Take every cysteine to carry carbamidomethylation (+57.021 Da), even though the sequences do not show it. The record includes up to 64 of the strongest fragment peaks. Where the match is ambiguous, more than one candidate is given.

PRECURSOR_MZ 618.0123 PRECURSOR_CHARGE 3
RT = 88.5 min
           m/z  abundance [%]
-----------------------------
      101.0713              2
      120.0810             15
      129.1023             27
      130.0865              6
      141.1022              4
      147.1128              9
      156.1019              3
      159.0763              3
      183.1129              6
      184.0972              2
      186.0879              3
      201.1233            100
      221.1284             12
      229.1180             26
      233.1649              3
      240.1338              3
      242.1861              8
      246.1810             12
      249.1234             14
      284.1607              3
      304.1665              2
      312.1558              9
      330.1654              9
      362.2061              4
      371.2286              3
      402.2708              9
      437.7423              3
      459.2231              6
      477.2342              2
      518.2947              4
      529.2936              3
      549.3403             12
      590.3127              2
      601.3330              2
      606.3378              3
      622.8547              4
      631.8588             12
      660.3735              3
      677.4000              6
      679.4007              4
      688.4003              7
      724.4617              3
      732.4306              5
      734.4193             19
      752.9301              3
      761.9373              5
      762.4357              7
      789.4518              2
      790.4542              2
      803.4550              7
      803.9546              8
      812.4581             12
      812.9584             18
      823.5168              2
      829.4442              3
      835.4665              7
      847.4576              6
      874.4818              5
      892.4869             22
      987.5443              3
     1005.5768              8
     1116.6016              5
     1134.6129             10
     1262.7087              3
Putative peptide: DLTFLKELGTGQFGVVK
Match probability: 0.99
Alternatives: none
Mods: none | Theoretical neutral mass: 1851.0142 Da | Share of listed intensity explained: 91% | Taxon: Homo sapiens | Precursor neutral mass: 1851.015 Da
Fragment ions: {"101.07": "imm. Q", "120.08": "imm. F", "129.10": "y1-H2O", "130.09": "y1-NH3", "147.11": "y1", "159.08": "int(GT)", "186.09": "int(GQ)", "201.12": "a2", "221.13": "int(TF-CO)", "229.12": "b2", "242.19": "int(LK)", "246.18": "y2", "249.12": "int(TF)", "304.17": "int(FGV)", "312.16": "b3-H2O", "330.17": "b3", "362.21": "int(LTF)", "371.23": "int(LKE)", "402.27": "y4", "437.74": "y9-H2O²⁺", "459.22": "b4-H2O", "477.23": "b4", "518.29": "int(FLKE)", "549.34": "y5", "590.31": "b5", "622.85": "y12-H2O²⁺", "631.86": "y12²⁺", "660.37": "y6-NH3", "677.40": "y6", "679.40": "y13-H2O²⁺", "688.40": "y13²⁺", "734.42": "y7", "752.93": "y14-H2O²⁺", "761.94": "y14²⁺", "762.44": "y14²⁺ isotope", "803.46": "y15-H2O²⁺", "803.95": "y15-H2O²⁺ isotope", "812.46": "y15²⁺", "812.96": "y15²⁺ isotope", "829.44": "b7-H2O", "835.47": "y8", "847.46": "b7", "874.48": "y9-H2O", "892.49": "y9", "1005.58": "y10", "1116.60": "y11-H2O", "1134.61": "y11", "1262.71": "y12"}

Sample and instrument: Organism: Homo sapiens. Experimental condition: extract: whole proteome; method: triplex SILAC (light/medium/heavy), basic reversed-phase fractionation, Q Exactive; silac mix: light lenalidomide 1 uM, medium lenalidomide 10 uM, heavy DMSO; fraction: 04. Cleavage enzyme: trypsin. Peptide fragmentation: HCD.